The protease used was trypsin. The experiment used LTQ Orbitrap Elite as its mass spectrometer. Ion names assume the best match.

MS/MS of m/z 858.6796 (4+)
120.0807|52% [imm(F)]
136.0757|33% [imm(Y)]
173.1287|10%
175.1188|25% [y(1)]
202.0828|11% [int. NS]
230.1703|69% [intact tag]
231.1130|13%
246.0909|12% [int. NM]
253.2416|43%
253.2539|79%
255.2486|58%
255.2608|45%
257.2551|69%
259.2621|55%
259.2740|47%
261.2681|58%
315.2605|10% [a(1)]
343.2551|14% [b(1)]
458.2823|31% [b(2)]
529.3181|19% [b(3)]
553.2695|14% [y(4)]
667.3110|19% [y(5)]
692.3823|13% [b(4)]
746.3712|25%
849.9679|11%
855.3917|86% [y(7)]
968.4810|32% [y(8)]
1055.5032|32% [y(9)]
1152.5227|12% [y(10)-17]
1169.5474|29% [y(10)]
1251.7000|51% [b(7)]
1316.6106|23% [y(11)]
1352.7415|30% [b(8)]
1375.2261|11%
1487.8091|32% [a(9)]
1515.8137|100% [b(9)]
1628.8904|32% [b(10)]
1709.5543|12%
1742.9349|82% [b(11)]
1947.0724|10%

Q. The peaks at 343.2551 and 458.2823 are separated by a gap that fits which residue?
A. Observed difference: 115.0272. Matching residue: aspartate (D). Residue mass: 115.0269.

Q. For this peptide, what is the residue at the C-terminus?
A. Residue: arginine (R).

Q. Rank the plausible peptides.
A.
1. [TMT6plex]-LDAYSK[TMT6plex]DTYINMGGQFNSLSTNSYQR - firm

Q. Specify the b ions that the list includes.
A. b1, b2, b3, b4, b7, b8, b9, b10 and b11.